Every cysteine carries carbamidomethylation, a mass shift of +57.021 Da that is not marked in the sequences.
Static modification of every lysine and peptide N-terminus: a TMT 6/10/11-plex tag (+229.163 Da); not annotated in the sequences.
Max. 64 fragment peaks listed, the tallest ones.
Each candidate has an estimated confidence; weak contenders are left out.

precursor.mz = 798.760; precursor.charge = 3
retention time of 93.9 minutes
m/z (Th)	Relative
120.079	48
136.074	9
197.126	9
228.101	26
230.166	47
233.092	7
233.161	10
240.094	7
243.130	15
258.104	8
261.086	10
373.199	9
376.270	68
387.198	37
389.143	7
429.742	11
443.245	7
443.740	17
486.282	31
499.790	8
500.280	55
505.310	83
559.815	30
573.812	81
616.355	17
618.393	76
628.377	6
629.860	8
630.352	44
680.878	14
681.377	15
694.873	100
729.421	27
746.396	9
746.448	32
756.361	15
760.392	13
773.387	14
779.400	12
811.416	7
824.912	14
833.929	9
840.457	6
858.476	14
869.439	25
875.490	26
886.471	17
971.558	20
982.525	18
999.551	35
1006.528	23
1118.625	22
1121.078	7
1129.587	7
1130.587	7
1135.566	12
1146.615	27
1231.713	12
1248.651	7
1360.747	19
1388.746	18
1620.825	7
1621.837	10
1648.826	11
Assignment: EREELLFLEMEQLEK (probable, 95%)
Cleavages seen: 11 of 14 | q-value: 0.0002 | Protein's organism: Mus musculus | Neutral mass: 2393.258 Da | Residues the ladder does not order: E1-E4
Assigned peaks: 694.873 b9++ | 505.310 y2 | 573.812 b7++ | 618.393 y3 | 376.270 y1 | 500.280 b6++ | 120.079 imm(F) | 230.166 whole tag | 630.352 b8++ | 387.198 b4++ | 999.551 b6 | 746.448 y4 | 729.421 y4-NH3 | 1146.615 b7 | 875.490 y5 | 869.439 b5-NH3 | 1006.528 y6 | 1118.625 a7 | 971.558 a6 | 1360.747 a9 | 982.525 b6-NH3 | 1388.746 b9 | 886.471 b5 | 616.355 a3 | 443.740 b5++ | 756.361 b4-NH3 | 243.130 int. EL | 773.387 b4 | 858.476 a5 | 824.912 b11++ | 760.392 b10++ | 1135.566 y7 | 1648.826 b11 | 261.086 int. EM | 1621.837 a11 13C | 746.396 y10-NH3++ | 258.104 int. EQ | 240.094 int. EQ-H2O | 233.092 int. EM-CO | 1248.651 y8 | 1130.587 b7-NH3 13C | 1620.825 a11 | 389.143 int. MEQ | 1129.587 b7-NH3

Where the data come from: The sample was sourced from Mus musculus. Experimental condition: run type: fraction series; material: striatum; mixed conditions: vehicle + L-dopa and sitagliptin + L-dopa; fraction: fraction 09. Protease used: trypsin. Recorded with HCD fragmentation (instrument: Orbitrap Exploris 240).